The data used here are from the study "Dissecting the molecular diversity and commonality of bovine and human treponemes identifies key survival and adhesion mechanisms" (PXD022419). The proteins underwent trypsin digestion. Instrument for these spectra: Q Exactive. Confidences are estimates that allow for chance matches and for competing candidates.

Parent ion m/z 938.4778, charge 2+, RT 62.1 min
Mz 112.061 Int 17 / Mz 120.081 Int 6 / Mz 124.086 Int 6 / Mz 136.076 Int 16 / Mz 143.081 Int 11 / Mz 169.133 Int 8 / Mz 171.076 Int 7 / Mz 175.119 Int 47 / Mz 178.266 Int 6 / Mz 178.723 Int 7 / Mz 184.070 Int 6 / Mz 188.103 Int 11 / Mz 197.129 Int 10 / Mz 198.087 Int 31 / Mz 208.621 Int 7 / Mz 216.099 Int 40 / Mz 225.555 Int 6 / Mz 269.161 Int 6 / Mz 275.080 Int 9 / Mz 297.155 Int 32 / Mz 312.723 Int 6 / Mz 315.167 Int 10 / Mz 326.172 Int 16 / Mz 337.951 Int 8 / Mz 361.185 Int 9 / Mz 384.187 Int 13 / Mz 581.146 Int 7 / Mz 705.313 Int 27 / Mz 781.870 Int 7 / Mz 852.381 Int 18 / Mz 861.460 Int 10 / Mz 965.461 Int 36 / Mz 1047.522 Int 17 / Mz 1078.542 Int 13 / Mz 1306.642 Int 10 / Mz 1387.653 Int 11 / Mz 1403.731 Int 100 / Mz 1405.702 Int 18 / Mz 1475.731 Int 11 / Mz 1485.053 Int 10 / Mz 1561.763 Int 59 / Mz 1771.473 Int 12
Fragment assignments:
175.12	y1
361.19	y3
705.31	y7
852.38	y8
965.46	y9
1078.54	y10
1306.64	y12
1403.73	y13
1561.76	y15
216.10	b2
315.17	b3
198.09	b2-H2O
297.16	b3-H2O
384.19	b4-H2O
188.10	a2
169.13	internal PV-CO
197.13	internal PV
326.17	internal PVE
120.08	immonium F
ID: NTVSAPVEILFSGAEADR
Probability: 0.99
Competing matches: nothing close
Theoretical neutral mass: 1874.9374 Da
Cleavages seen: 10 of 17
From protein: Tetratricopeptide repeat protein (TPE_1562, S5ZNB5)
Stretches of unproven order: N1-T2, S4-A5, V7-E8, S12-E15, A16-D17